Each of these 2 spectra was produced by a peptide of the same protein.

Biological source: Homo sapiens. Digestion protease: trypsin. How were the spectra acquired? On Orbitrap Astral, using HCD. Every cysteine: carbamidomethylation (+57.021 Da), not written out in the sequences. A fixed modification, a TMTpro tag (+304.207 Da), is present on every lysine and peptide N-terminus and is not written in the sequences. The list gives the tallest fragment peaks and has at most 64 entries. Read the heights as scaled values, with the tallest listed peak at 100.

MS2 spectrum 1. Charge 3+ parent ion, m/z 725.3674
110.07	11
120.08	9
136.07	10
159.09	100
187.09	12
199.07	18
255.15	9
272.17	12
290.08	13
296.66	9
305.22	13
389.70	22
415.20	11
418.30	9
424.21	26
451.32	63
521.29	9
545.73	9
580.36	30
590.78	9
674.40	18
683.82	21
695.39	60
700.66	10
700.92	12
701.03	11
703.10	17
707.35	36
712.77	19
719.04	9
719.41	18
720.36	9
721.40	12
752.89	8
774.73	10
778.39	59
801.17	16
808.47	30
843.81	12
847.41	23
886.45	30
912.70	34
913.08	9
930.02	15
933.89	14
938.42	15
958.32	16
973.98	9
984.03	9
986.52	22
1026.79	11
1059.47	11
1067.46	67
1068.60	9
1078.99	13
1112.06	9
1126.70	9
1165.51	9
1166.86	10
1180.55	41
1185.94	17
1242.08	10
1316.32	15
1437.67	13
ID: SEADACELWIDEK - high
Peak labels:
159.09  W immonium
290.08  CE internal
305.22  cleaved tag
451.32  y1
521.29  b2
580.36  y2
695.39  y3
707.35  b4
778.39  b5
808.47  y4
938.42  b6
1067.46  b7
1180.55  b8

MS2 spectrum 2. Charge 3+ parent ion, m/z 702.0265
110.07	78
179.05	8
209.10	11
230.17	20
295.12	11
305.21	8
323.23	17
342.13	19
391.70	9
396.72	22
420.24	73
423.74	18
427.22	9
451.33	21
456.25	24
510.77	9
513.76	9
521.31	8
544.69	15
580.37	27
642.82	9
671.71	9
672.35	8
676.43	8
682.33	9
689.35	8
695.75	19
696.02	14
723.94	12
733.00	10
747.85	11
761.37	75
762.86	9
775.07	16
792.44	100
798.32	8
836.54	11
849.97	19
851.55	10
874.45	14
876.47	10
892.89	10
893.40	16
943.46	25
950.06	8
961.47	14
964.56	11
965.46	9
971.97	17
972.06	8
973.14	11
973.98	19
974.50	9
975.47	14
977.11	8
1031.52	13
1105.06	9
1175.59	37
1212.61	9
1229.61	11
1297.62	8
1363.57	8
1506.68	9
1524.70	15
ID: DPEDISVDHPDEK - high
Peak labels:
110.07  H immonium
305.21  cleaved tag
342.13  PED internal
396.72  y4 2+
420.24  b1
456.25  y5-H2O 2+
513.76  y6-H2O 2+
580.37  y2
672.35  y9 2+
696.02  p-H2O 3+
761.37  b4
762.86  b11 2+
792.44  y4
874.45  b5
943.46  b6-H2O
961.47  b6
1175.59  b8
1212.61  y8-H2O
1506.68  b11-H2O
1524.70  b11

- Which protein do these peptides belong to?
  Spectrin beta chain, non-erythrocytic 1 (SPTBN1, Q01082).